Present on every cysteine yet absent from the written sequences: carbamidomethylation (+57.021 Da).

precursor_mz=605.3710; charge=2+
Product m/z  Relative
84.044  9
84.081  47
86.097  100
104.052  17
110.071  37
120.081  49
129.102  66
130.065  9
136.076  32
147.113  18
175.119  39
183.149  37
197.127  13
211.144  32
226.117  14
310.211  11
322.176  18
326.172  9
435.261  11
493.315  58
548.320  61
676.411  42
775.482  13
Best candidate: [Gln->pyro-Glu]-QIPLVKPYLR
Match confidence: 99%
Modifications: cyclisation to pyroglutamate on the N-terminus | Matched intensity: 71% | Cleavages seen: 6 of 9 | Taxon: Caenorhabditis elegans | Measured neutral mass: 1208.727 Da | Residues whose order the peaks leave open: Q1-I2, P7-L9
Interpreted peaks:
ion	m/z
a1	84.044
imm(K-NH3)	84.081
imm(L/I)	86.097
imm(Y)	136.076
y1	175.119
int. IP-CO	183.149
a2	197.127
int. IP	211.144
int. PLV	310.211
b3	322.176
b4	435.261
y8(2+)	493.315
y4	548.320
y5	676.411
y6	775.482

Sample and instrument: Organism of origin: Caenorhabditis elegans. Sample details: material: whole animals, neuronal proteins labelled by TurboID; genotype: pan-neuronal pkc-1(A160E) gain of function; pan-neuronal TurboID; time: young adult; extract: streptavidin-enriched proteins, total peptides. Peptides were generated by digestion with trypsin. The measurements used Q Exactive HF as the mass spectrometer and HCD for fragmentation.